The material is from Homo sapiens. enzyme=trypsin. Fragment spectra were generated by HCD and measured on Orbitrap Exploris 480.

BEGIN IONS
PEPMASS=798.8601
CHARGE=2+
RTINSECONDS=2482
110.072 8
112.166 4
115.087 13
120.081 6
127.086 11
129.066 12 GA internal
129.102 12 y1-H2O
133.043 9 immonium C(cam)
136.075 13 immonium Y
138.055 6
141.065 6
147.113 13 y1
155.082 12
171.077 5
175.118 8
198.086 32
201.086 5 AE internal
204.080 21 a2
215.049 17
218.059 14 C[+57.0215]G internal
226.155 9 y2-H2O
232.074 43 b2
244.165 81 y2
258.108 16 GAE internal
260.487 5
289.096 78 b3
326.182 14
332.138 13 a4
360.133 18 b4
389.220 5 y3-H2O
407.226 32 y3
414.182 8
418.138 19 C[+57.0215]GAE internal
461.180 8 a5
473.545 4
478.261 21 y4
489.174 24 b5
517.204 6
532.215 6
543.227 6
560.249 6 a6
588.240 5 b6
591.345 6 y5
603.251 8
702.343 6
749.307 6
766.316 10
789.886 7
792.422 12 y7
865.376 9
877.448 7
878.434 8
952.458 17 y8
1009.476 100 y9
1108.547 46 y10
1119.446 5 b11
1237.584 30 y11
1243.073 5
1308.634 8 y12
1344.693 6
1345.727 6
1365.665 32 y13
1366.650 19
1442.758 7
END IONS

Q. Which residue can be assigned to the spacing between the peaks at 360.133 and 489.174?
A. Difference 129.041, in line with glutamate (E) (residue mass 129.043).

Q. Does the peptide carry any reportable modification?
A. Modified: yes (carbamidomethylation on C2 and carbamidomethylation on C8).

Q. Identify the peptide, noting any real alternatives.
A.
#1 AC[+57.0215]GAEVGC[+57.0215]SNIAYPK, 99%

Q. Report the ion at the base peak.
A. The peak at m/z 1009.476 belongs to y9, i.e. the last 9 residues (GCSNIAYPK), charge 1+.

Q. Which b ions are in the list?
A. b2, b3, b4, b5, b6 and b11.